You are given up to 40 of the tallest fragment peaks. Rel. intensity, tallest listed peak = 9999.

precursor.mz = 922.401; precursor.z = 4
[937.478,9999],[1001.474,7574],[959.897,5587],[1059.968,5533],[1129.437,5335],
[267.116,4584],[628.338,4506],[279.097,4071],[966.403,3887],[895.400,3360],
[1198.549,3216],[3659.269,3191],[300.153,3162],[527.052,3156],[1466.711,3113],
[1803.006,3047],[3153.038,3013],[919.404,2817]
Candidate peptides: {"MYAEQEDVYYYLTVMNENYEHPEM(ox)PAGVER": "60%"}
Precursor neutral mass: 3685.575 Da
Assigned peaks:
ion	m/z
a2	267.116
y6	628.338
y9-CH4SO	937.478
y16(2+)	959.897
b8	966.403
y9	1001.474
y18(2+)	1059.968
b9	1129.437

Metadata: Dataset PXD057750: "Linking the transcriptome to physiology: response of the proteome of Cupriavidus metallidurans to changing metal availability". Organism of origin: Cupriavidus metallidurans CH34. Sample details: medium: Tris-buffered mineral salt medium with sodium gluconate. Protein digestion was performed with trypsin. Acquired on Orbitrap Exploris 480 with HCD.